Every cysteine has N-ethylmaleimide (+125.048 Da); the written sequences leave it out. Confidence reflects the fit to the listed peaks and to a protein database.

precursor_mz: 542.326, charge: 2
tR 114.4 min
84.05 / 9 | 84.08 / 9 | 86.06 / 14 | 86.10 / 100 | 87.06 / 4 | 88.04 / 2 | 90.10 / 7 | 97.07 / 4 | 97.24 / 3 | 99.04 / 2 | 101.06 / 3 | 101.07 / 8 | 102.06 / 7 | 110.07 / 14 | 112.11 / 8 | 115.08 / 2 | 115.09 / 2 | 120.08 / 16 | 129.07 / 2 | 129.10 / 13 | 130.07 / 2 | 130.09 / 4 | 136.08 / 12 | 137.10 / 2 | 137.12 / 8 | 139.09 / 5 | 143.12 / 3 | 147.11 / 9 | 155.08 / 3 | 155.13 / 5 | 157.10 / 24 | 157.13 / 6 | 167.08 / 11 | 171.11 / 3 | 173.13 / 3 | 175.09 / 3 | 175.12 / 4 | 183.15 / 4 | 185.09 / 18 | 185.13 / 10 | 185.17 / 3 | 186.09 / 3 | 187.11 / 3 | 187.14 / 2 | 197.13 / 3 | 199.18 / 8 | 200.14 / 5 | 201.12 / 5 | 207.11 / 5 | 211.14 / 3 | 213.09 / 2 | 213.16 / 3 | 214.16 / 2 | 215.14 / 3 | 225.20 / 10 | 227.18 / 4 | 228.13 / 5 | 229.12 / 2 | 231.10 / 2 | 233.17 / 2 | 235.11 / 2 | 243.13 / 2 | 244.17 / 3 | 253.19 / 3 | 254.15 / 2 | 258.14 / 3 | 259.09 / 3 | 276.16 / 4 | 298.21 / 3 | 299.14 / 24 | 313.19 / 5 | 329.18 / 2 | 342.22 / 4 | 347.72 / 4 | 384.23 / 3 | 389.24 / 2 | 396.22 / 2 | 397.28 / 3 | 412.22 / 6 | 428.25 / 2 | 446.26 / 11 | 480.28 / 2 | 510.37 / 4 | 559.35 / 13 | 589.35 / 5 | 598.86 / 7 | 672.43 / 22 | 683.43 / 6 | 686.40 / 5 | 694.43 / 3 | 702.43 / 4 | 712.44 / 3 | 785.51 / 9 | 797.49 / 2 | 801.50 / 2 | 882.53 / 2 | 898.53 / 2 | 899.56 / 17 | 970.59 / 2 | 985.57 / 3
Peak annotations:
m/z 147.11: y1 +K
m/z 276.16: y2 +E
m/z 389.24: y3 +L
m/z 446.26: y4 +G
m/z 559.35: y5 +L
m/z 672.43: y6 +L
m/z 785.51: y7 +I
m/z 899.56: y8 +N
m/z 970.59: y9 +A
m/z 185.09: b2 +(ac)-AA
m/z 299.14: b3 +N
m/z 412.22: b4 +I
m/z 129.10: y1-H2O
m/z 130.09: y1-NH3
m/z 258.14: y2-H2O
m/z 428.25: y4-H2O
m/z 882.53: y8-NH3
m/z 167.08: b2-H2O
m/z 86.06: a1
m/z 157.10: a2
m/z 384.23: a4
m/z 143.12: LG-CO internal
m/z 171.11: LG internal
m/z 186.09: AN internal
m/z 199.18: IL-CO internal
m/z 200.14: NI-CO internal
m/z 215.14: LE-CO internal
m/z 227.18: IL internal
m/z 228.13: NI internal
m/z 243.13: LE internal
m/z 397.28: ILLG internal
m/z 84.05: immonium E-H2O
m/z 84.08: immonium K-NH3
m/z 86.10: immonium L/I
m/z 87.06: immonium N
m/z 102.06: immonium E
Peptide call: (ac)-AANILLGLEK (good, 85%); else something else (speculative, 15%)
Chemical formula: C49H86N12O15
Species: Drosophila melanogaster
Stretches of unproven order: none

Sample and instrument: The specimen is from Drosophila melanogaster. Experimental condition: strain: S2R+; material: cells; silac mix: Hakai knockdown (heavy) vs lacZ control knockdown (light), forward. Cleaved with trypsin. Fragmentation by HCD; spectra measured on Q Exactive Plus.